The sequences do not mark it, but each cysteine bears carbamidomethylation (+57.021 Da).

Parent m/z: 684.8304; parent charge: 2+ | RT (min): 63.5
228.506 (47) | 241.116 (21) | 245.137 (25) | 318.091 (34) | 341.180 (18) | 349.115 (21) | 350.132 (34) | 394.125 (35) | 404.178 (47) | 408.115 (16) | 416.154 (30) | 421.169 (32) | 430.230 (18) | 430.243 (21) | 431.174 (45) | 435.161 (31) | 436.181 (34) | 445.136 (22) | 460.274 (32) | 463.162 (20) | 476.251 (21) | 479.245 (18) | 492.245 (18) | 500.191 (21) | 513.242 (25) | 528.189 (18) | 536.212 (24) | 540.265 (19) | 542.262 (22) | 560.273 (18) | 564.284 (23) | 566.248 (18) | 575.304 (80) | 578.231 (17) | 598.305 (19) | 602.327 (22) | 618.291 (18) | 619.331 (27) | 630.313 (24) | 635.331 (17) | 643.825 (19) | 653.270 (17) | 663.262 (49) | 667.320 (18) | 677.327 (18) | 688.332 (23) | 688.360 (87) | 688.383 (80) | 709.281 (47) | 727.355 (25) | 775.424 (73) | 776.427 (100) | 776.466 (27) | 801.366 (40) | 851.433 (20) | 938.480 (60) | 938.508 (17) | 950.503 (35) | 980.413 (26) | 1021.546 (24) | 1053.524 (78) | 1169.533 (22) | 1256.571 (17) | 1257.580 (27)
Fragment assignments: 460.274 -> y4, 575.304 -> y5, 688.383 -> y6, 775.424 -> y7, 938.480 -> y8, 1053.524 -> y9, 431.174 -> b4, 663.262 -> b6-18, 318.091 -> internal SDD, 394.125 -> internal DDY
Best candidate: LSDDYSLDIAEK (99%)
Chemical formula: C59H93N13O24 | Precursor mass error: +0.4 ppm | Backbone bonds with an ion: 6 of 11 | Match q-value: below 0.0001 | Source protein: Protein BZZ1 (bzz1, Q09746) | Precursor neutral mass: 1367.646 Da

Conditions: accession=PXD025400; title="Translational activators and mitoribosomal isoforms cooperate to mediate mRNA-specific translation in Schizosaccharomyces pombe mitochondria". The sample derives from Schizosaccharomyces pombe 927. Conditions of this sample: material: mitochondria; extract: anti-cMyc immunoprecipitate. The digestion used trypsin. Instrument | timsTOF Pro.